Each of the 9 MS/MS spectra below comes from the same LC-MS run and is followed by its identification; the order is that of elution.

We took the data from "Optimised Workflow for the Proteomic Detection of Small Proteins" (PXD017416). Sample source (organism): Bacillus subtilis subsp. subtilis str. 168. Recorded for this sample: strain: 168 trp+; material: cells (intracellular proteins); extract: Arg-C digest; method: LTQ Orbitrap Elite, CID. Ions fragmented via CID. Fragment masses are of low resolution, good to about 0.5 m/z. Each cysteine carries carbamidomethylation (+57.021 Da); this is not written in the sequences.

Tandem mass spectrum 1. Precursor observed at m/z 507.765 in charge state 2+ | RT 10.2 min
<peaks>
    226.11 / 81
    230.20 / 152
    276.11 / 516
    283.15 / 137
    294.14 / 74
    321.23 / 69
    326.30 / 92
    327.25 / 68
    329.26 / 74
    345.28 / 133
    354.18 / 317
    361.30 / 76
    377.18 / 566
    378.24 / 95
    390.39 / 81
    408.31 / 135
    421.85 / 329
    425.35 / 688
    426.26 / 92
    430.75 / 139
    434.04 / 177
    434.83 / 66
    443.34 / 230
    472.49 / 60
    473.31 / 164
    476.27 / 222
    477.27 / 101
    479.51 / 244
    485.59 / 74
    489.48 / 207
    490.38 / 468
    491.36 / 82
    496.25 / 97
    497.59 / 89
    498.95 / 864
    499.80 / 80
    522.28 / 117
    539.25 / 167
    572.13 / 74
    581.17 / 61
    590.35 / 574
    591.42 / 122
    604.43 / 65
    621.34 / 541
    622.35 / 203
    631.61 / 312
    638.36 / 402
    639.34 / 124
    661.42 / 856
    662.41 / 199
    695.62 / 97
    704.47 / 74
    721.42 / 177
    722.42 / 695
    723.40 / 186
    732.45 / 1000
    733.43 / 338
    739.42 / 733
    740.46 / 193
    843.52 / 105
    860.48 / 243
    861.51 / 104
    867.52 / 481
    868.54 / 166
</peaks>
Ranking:
1. GPQAANVTKE: 99%
Peak identities:
y2 276.11
y3 377.18
y4 476.27
y5 590.35
y6 661.42
y7 732.45
y8 860.48
y8++ 430.75
y9++ 479.51
b3 283.15
b4 354.18
b6 539.25
b7 638.36
b8 739.42
b9 867.52
b5-NH3 408.31
b6-NH3 522.28
b7-NH3 621.34
b8-H2O 721.42
b8-NH3 722.42
a4 326.30
precursor-H2O++ 498.95
y3 isotope 378.24
y5 isotope 591.42
b7-NH3 isotope 622.35
b7 isotope 639.34
y6 isotope 662.41
b8-NH3 isotope 723.40
y7 isotope 733.43
b8 isotope 740.46
y8 isotope 861.51
b9 isotope 868.54

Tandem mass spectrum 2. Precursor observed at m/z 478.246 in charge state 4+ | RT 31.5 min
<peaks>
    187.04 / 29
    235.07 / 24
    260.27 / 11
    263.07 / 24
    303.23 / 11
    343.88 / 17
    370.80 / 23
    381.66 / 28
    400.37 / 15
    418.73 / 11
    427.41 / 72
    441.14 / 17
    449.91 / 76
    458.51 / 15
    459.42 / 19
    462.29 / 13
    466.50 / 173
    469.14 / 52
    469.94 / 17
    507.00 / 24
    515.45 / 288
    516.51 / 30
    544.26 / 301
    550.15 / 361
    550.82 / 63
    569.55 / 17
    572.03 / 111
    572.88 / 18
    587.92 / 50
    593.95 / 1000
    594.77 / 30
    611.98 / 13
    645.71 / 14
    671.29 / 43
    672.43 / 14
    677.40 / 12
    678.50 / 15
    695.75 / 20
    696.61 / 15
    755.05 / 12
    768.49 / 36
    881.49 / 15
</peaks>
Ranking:
1. MMEKTFIMVKPDGVQR: 99%
Peak identities:
y6 671.29
y8++ 449.91
y9++ 515.45
y10++ 572.03
y10+++ 381.66
y14+++ 550.15
y15+++ 593.95
b2 263.07
b6 768.49
y14-H2O+++ 544.26
a2 235.07
y6 isotope 672.43

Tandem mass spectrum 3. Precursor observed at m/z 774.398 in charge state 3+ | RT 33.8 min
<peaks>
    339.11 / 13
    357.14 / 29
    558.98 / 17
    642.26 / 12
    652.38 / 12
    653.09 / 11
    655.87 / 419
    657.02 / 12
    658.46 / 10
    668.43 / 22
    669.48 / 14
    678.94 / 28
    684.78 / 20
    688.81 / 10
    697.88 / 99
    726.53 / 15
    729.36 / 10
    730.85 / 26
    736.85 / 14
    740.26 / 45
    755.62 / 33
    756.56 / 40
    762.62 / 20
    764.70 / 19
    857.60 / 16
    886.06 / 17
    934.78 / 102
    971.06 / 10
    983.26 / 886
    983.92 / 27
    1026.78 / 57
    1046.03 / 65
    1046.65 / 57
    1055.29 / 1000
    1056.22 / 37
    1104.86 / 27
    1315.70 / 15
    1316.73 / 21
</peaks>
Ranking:
1. LVGSPPGYVGYDEGGQLTEKVR: 90%
Peak identities:
y12++ 697.88
y17++ 934.78
y18++ 983.26
y18+++ 655.87
y19++ 1026.78
y19+++ 684.78
y20++ 1055.29
y21++ 1104.86
b4 357.14
y20-H2O++ 1046.03
b13-H2O 1316.73

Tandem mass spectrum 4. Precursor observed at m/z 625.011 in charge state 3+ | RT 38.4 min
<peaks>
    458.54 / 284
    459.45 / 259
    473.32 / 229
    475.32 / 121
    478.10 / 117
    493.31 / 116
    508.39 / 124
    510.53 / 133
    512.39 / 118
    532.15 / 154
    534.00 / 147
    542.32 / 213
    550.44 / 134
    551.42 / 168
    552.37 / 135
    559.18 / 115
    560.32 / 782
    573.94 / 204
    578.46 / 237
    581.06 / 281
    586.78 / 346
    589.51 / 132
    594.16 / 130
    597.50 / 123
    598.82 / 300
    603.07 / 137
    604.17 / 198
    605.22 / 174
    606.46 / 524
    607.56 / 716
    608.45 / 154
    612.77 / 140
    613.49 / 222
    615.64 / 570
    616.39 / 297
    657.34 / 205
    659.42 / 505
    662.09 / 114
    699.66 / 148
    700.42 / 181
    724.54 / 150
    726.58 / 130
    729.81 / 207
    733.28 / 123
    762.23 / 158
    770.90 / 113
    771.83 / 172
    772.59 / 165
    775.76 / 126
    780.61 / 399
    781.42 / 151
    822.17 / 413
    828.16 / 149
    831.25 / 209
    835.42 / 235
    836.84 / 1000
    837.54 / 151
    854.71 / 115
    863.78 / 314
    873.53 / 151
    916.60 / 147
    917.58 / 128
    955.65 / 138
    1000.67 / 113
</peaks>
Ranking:
1. AEITFKGGPVTLVGQEVK: 90%
Peak identities:
y5 560.32
y6 659.42
y8 873.53
y15++ 780.61
y16++ 836.84
b10 1000.67
b11++ 551.42
b13++ 657.34
b17++ 863.78
y5-H2O or b11-H2O++ 542.32

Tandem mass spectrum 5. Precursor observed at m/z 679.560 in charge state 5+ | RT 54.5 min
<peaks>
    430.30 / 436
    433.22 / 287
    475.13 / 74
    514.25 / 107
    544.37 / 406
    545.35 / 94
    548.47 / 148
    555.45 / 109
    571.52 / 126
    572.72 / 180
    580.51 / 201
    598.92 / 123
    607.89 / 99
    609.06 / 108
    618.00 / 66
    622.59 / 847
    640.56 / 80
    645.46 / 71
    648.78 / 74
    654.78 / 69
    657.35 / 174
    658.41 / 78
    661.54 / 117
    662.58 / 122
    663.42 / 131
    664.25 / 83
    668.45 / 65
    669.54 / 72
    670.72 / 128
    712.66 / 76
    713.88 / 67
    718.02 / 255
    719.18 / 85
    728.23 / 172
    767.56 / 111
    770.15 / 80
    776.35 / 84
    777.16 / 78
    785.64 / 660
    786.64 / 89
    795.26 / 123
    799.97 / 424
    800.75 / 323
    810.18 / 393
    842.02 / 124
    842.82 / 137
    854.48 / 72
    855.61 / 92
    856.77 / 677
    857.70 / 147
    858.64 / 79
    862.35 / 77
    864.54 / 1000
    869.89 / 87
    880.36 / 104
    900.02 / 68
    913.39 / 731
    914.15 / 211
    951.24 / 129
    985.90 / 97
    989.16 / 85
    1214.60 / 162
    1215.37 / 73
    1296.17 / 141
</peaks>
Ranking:
1. NIKEHVINPVVPEELIDEETKYFINPTGR: 99%
Peak identities:
y4 430.30
y5 544.37
y6 657.35
y9++ 548.47
y10++ 598.92
y11++ 663.42
y13++ 785.64
y14++ 842.02
y18+++ 718.02
y22+++ 854.48
b14++ 799.97
b15++ 856.77
b15+++ 571.52
b21+++ 810.18
b22+++ 864.54
b25+++ 989.16
b11++ or b5 622.59
b16++ or b23+++ 913.39
b21++ or y21-H2O++ 1214.60
y5 isotope 545.35
y6 isotope 658.41

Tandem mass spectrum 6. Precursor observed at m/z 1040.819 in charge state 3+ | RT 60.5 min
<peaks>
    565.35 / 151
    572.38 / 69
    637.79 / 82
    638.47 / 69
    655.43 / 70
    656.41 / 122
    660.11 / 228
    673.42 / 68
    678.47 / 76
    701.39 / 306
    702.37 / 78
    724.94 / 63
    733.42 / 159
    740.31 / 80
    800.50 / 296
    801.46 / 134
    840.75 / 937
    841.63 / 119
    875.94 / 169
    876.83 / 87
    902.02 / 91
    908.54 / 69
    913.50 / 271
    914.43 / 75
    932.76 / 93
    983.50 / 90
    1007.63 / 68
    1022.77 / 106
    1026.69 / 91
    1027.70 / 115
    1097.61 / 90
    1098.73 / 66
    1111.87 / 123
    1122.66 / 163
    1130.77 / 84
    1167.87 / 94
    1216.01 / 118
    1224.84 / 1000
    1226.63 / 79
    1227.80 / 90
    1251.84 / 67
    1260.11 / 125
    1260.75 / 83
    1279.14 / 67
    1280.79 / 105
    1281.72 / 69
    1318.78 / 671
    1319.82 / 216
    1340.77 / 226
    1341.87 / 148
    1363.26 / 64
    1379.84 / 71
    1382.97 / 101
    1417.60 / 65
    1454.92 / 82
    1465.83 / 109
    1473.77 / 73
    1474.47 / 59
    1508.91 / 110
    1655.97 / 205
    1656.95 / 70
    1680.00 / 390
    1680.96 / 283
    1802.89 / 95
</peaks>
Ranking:
1. ATIANMAPEYGATCGFFPVDEEALNYLR: 90%
Peak identities:
y4 565.35
y5 678.47
y8 1007.63
y9 1122.66
y11 1318.78
y11++ 660.11
y12 1465.83
y12++ 733.42
y19++ 1111.87
y21++ 1224.84
y22++ 1260.11
y24++ 1382.97
b7 673.42
b15 1508.91
b16 1655.97
b17 1802.89
b17++ 902.02
b27++ 1473.77
b7-H2O 655.43
b7-NH3 656.41
y11 isotope 1319.82
b16 isotope 1656.95

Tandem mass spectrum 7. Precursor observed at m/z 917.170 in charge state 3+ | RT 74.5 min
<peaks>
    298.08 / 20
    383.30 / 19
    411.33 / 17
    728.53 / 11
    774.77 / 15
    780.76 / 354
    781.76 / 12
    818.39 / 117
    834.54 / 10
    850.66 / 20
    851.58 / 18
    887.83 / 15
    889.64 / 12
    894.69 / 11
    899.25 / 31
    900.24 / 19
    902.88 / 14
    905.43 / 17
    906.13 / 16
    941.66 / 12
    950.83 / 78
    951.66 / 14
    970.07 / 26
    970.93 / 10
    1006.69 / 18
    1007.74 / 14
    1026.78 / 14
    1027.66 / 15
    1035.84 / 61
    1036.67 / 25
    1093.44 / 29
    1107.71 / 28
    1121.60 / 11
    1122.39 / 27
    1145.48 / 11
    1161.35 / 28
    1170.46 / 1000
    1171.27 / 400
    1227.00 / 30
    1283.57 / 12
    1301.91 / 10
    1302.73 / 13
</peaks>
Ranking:
1. IALLPGDGIGPEVLESATDVLKSVAER: 90%
Peak identities:
y18++ 950.83
y20++ 1035.84
y21++ 1093.44
y23++ 1170.46
y23+++ 780.76
y24++ 1227.00
y24+++ 818.39
b9 850.66
y23-H2O++ 1161.35

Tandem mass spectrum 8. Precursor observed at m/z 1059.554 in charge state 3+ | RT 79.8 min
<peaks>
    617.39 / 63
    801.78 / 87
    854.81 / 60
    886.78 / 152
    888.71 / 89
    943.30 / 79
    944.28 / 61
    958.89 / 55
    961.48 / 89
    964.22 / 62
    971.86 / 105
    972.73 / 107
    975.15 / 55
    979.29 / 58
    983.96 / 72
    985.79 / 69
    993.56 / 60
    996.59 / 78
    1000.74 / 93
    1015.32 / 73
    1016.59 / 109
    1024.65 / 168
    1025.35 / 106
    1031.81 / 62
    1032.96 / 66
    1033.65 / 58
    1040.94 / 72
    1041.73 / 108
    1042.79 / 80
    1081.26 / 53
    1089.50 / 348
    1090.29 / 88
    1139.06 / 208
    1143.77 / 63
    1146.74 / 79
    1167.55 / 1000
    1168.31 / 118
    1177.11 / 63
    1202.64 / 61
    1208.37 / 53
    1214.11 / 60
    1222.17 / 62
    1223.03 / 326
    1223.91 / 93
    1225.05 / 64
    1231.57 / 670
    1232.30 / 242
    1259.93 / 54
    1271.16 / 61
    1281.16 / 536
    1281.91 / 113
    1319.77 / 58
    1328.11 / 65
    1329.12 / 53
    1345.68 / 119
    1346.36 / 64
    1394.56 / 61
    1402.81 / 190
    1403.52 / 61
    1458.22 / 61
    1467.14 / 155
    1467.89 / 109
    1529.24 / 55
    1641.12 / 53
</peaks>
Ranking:
1. MIENEVQGVEYIAVNTDAQALNLSKAEVK: 90%
Peak identities:
y8 888.71
y15++ 801.78
y17++ 886.78
y18++ 943.30
y19++ 1024.65
y20++ 1089.50
y21++ 1139.06
y22++ 1167.55
y23++ 1231.57
y24++ 1281.16
y25++ 1345.68
y27++ 1467.14
b5 617.39

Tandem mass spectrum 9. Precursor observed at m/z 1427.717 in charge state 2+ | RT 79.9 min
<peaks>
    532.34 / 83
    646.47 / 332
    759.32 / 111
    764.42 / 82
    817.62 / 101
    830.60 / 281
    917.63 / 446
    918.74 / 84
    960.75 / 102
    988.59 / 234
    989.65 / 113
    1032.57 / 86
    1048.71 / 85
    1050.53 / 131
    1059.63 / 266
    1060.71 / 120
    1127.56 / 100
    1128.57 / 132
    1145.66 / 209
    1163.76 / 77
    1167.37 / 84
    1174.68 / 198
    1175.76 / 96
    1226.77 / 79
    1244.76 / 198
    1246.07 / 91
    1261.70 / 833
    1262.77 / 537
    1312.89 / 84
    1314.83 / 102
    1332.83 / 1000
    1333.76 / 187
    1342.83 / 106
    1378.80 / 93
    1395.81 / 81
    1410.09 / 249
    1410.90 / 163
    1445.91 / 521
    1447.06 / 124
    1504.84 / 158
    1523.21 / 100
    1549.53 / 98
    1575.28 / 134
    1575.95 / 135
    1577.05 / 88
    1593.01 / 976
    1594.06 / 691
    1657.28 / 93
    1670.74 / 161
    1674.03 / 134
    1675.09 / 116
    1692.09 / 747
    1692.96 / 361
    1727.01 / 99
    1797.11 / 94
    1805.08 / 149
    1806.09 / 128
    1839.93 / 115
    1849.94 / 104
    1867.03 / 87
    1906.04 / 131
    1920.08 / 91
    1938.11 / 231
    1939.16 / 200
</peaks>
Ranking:
1. YATAEEVANTIVFLASDAASAINGTAQR: 99%
Peak identities:
y5 532.34
y6 646.47
y8 830.60
y9 917.63
y10 988.59
y11 1059.63
y12 1174.68
y13 1261.70
y14 1332.83
y15 1445.91
y16 1593.01
y17 1692.09
y18 1805.08
y19 1906.04
b7 764.42
b10 1050.53
b11 1163.76
b18 1867.03
b19 1938.11
y17-H2O 1674.03
b8-H2O 817.62
b10-H2O 1032.57
b11-H2O 1145.66
b14-H2O 1504.84
b18-NH3 1849.94
b19-H2O 1920.08
b12-H2O or y13-NH3 1244.76
b15-H2O or y16-NH3 1575.95
y9 isotope 918.74
y10 isotope 989.65
y11 isotope 1060.71
y12 isotope 1175.76
y14 isotope 1333.76
y15 isotope 1447.06
y17-H2O isotope 1675.09
y17 isotope 1692.96
y18 isotope 1806.09
b19 isotope 1939.16